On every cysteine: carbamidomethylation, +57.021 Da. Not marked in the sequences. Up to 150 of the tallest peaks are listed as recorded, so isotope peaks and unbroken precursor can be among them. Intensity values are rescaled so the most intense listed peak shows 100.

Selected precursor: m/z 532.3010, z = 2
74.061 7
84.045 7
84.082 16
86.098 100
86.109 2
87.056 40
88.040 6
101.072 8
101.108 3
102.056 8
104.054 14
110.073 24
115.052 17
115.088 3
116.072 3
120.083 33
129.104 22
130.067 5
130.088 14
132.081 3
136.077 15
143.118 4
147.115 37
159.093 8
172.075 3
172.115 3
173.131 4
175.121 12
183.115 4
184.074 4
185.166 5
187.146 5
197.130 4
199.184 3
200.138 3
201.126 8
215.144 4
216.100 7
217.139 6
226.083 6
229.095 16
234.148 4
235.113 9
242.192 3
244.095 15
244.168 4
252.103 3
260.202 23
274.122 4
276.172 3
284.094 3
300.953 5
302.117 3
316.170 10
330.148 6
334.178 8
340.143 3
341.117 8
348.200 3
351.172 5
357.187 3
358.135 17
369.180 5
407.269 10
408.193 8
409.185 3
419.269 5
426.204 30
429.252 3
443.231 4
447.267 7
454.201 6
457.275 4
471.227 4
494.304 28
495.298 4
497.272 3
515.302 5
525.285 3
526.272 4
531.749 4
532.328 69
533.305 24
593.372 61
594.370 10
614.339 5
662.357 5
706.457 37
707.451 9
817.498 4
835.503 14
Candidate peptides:
1. GGNEIVSFLK (99%)
Modified residues: none; Molecular formula: C48H78N12O15; Calculated mass: 1062.5710 Da; Error: +15.5 ppm; Matched intensity: 58%; Backbone bonds with an ion: 8 of 9; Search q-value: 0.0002; Peptide ends: one end was not made by the enzyme; Order taken from the database: none
What each peak is:
84.045: Imm-E-H2O
84.082: Imm-K-NH3
86.098: Imm-L/I
87.056: a(2)
101.108: Imm-K
102.056: Imm-E
115.052: b(2)
120.083: Imm-F
129.104: y(1)-H2O
130.088: y(1)-NH3
147.115: y(1)
172.075: internal GN
216.100: internal NE-CO
226.083: internal NE-H2O
229.095: b(3)
235.113: internal SF
244.095: internal NE
260.202: y(2)
316.170: internal VSF-H2O
334.178: internal VSF
341.117: b(4)-NH3
407.269: y(3)
443.231: a(5)
447.267: internal IVSF
454.201: b(5)-NH3
471.227: b(5)
494.304: y(4)
593.372: y(5)
594.370: y(5) M+1
706.457: y(6)
817.498: y(7)-H2O
835.503: y(7)

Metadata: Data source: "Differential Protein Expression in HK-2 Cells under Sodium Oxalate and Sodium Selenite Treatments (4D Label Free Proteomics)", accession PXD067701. The biological material was derived from Homo sapiens. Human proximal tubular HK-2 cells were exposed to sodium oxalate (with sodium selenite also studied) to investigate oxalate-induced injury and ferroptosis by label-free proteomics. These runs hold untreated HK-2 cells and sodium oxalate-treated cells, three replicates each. Conditions of this sample: strain: HK-2; material: cells. Digestion: trypsin. The measurements used Q Exactive as the mass spectrometer and HCD for fragmentation.